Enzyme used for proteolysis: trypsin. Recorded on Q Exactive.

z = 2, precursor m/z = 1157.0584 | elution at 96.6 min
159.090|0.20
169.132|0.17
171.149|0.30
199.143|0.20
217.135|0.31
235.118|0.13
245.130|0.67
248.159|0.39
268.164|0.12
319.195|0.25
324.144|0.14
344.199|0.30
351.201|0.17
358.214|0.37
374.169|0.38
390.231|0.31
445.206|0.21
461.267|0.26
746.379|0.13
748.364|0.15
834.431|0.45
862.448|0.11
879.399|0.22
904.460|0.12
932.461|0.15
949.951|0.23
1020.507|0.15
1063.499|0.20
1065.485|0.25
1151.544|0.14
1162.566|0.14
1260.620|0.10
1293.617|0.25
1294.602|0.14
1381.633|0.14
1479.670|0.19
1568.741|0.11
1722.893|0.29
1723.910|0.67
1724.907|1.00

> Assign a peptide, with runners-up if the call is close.
1. VVSEPPHWMVMWPFEAAATK (confidence 99%)

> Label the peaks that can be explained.
834.431 -> y8, 248.159 -> y2, 374.169 -> PFE internal, 390.231 -> y4, 171.149 -> a2, 461.267 -> y5, 319.195 -> y3, 1293.617 -> b11, 949.951 -> y16²⁺, 445.206 -> PFEA internal, 159.090 -> Imm-W, 1063.499 -> b9, 199.143 -> b2, 1479.670 -> b12, 932.461 -> b8, 1020.507 -> y9, 1162.566 -> b10, 1151.544 -> y10, 746.379 -> b7, 904.460 -> a8, 268.164 -> b3-H2O

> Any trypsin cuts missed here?
Missed cleavages: none.

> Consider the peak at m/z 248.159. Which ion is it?
Assignment for m/z 248.159: y2, i.e. the last 2 residues (TK), charge 1+.